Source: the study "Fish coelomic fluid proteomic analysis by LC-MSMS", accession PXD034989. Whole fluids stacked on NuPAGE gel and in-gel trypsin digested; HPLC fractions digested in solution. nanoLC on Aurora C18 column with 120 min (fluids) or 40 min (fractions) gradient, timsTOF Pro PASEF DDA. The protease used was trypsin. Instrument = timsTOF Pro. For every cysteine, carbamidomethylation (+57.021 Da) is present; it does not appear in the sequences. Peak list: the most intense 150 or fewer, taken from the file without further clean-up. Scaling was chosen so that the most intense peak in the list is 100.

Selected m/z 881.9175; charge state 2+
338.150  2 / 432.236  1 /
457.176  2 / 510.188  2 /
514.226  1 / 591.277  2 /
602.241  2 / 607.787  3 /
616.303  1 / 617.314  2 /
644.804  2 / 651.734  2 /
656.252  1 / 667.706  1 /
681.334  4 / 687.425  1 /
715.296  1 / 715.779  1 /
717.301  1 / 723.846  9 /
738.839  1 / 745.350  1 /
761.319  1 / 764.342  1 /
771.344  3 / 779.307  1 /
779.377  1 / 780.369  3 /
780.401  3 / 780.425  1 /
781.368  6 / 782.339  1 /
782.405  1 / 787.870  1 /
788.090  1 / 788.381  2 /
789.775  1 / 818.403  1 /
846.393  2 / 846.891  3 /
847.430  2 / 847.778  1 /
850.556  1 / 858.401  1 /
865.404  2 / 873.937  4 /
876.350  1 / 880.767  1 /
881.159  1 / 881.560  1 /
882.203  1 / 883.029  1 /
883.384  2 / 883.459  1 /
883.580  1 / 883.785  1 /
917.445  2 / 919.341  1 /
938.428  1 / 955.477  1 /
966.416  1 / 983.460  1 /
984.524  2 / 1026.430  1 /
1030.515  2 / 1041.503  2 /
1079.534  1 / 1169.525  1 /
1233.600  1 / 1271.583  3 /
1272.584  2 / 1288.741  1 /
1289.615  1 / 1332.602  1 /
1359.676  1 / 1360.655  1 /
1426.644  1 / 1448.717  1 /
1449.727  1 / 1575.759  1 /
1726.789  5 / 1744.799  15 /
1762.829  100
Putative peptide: TSQSAGSNLHWYQQR
Certainty: 0.99
Other contenders: none
Modifications: none | Formula: C75H111N25O25 | Matched intensity: 58% | Bond coverage: 10 of 14 | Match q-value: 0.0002 | Neutral mass: 1761.820 Da | Order not shown by the fragments: T1-S2, S7-N8, Q13-R15
Ion assignments: 514.226 (b6-18) | 602.241 (b7-17) | 607.787 (y9-17(2+)) | 616.303 (y9(2+)) | 644.804 (y10(2+)) | 715.296 (b8-18) | 723.846 (y12(2+)) | 779.377 (y13-17(2+)) | 780.369 (y5) | 787.870 (y13(2+)) | 846.393 (b9) | 917.445 (y6) | 966.416 (b10-17) | 983.460 (b10) | 1030.515 (y7) | 1169.525 (b11) | 1271.583 (y10-17) | 1272.584 (y10-17 M+1) | 1332.602 (b12) | 1359.676 (y11) | 1762.829 (parent)